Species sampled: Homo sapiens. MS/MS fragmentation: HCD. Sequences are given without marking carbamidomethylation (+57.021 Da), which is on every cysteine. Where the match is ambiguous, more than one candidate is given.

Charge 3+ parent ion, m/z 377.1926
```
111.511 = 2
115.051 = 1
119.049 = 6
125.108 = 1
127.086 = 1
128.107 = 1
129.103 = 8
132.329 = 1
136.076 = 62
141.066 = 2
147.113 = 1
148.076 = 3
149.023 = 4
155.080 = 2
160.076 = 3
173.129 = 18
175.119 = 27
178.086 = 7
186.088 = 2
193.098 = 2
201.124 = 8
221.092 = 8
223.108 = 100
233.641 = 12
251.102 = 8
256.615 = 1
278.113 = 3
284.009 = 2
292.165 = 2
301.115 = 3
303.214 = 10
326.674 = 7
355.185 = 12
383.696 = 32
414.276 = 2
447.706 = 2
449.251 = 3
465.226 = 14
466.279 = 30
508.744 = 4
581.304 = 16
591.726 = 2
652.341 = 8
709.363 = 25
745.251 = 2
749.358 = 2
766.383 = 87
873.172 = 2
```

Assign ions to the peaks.
int. GG at 115.051; Y immonium at 136.076; a2 at 173.129; y1 at 175.119; int. GGA at 186.088; int. YG-28 at 193.098; b2 at 201.124; int. YG at 221.092; int. SY-28 at 223.108; y3^2+ at 233.641; int. SY at 251.102; int. YGG at 278.113; int. YK at 292.165; int. GGAD at 301.115; y2 at 303.214; y5^2+ at 326.674; y6^2+ at 355.185; y7^2+ at 383.696; y3-17 at 449.251; y8^2+ at 465.226; y3 at 466.279; y9^2+ at 508.744; y4 at 581.304; y5 at 652.341; y6 at 709.363; y7-17 at 749.358; y7 at 766.383

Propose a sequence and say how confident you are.
ISYGGADYKR
Match confidence: very strong, 99%

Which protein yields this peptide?
Programmed cell death 1 ligand 1 (CD274, Q9NZQ7), residues 116 to 125.

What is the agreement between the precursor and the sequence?
That is an error of -0.4 ppm, since the calculated m/z is 377.1927.